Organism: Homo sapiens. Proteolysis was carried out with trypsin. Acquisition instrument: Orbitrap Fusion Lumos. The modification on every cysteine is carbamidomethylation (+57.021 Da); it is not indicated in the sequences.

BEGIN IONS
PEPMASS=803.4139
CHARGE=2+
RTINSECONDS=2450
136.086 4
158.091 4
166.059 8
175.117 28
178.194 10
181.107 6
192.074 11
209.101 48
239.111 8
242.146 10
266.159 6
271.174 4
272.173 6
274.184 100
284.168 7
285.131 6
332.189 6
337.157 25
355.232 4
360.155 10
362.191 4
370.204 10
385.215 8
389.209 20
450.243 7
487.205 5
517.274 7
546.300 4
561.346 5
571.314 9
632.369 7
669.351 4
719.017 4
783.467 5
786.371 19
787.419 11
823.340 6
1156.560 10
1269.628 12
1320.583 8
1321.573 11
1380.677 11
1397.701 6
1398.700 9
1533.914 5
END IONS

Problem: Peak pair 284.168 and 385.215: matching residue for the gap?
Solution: Observed 101.047, residue mass 101.048, matched to threonine (T).

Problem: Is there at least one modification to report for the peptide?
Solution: None to report.

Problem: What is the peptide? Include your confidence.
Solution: AHQLEEDIVSVTHK
Confidence in the match: 99%

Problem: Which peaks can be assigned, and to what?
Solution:
181.107 → a2
209.101 → b2
266.159 → y2-H2O
284.168 → y2
337.157 → b3
385.215 → y3
450.243 → b4
571.314 → y5
783.467 → y7
823.340 → b7
1156.560 → y10
1380.677 → y12-NH3
1397.701 → y12
1398.700 → y12 13C

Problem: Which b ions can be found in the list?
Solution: b2, b3, b4 and b7.